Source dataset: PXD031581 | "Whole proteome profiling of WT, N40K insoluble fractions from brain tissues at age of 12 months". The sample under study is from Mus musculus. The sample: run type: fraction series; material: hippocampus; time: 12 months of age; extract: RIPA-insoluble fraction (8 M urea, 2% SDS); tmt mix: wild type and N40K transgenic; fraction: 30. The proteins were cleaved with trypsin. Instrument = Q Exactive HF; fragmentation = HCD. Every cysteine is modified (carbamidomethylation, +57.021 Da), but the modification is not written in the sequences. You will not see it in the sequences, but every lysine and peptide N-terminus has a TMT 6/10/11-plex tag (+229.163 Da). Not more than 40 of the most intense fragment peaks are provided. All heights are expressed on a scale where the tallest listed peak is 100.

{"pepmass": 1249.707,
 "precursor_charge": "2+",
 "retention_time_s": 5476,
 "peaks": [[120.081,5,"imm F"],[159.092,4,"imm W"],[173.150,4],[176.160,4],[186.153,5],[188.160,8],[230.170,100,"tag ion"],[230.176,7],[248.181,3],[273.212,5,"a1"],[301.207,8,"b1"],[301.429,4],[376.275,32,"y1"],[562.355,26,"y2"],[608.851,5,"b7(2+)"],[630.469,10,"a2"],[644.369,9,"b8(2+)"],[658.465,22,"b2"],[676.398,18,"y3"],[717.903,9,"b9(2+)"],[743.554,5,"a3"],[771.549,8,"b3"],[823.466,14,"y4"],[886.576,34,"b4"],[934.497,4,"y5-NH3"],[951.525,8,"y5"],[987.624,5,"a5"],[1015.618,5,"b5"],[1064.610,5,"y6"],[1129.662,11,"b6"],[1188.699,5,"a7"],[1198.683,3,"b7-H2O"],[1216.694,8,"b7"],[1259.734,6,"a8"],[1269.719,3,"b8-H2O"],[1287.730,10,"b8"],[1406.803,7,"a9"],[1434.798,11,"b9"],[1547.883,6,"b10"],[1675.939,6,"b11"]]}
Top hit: AKLDENSAFLQFNWK 99%
PTMs: only the fixed ones
Intensity explained: 92%
Cleavages seen: 14 of 14
Source protein: Spectrin alpha chain, non-erythrocytic 1 (Sptan1, P16546)
Position in protein: 1970-1984
Organism: Mus musculus
Neutral mass: 2497.399 Da